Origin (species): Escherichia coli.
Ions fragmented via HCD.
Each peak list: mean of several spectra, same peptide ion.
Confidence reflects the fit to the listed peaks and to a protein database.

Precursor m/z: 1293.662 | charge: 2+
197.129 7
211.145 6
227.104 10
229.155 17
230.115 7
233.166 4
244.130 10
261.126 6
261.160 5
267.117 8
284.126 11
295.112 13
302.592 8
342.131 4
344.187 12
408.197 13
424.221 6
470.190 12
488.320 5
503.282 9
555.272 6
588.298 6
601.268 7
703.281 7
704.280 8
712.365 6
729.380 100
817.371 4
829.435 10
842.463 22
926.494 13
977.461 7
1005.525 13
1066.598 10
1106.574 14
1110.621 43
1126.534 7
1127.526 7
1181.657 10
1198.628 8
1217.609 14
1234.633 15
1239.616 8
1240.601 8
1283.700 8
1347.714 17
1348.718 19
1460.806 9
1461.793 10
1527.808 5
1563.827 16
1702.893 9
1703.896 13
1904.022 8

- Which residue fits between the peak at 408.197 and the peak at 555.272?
  Gap: 147.075 | Match: phenylalanine (F) | Residue mass: 147.068

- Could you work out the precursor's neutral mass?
  2585.309 Da, i.e. (m/z − 1.00728) × 2.

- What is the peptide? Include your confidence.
  MYLFESLNQLIQTYLPEDQIK, confident, 99%

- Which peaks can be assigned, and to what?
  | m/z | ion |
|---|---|
| 211.145 | internal-LP |
| 227.104 | internal-PE |
| 230.115 | internal-QT |
| 233.166 | internal-LF-CO |
| 261.160 | internal-LF |
| 267.117 | a2 |
| 295.112 | b2 |
| 342.131 | internal-PED |
| 408.197 | b3 |
| 424.221 | internal-YLF |
| 470.190 | internal-PEDQ |
| 503.282 | y4 |
| 555.272 | b4 |
| 712.365 | y6-NH3 |
| 729.380 | y6 |
| 842.463 | y7 |
| 1005.525 | y8 |
| 1106.574 | y9 |
| 1126.534 | b9 |
| 1127.526 | b9 isotope |
| 1217.609 | y10-NH3 |
| 1234.633 | y10 |
| 1239.616 | b10 |
| 1240.601 | b10 isotope |
| 1347.714 | y11 |
| 1348.718 | y11 isotope |
| 1460.806 | y12 |
| 1461.793 | y12 isotope |
| 1702.893 | y14 |
| 1703.896 | y14 isotope |

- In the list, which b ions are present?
  b2, b3, b4, b9 and b10.

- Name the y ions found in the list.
  y4, y6, y7, y8, y9, y10, y11, y12 and y14.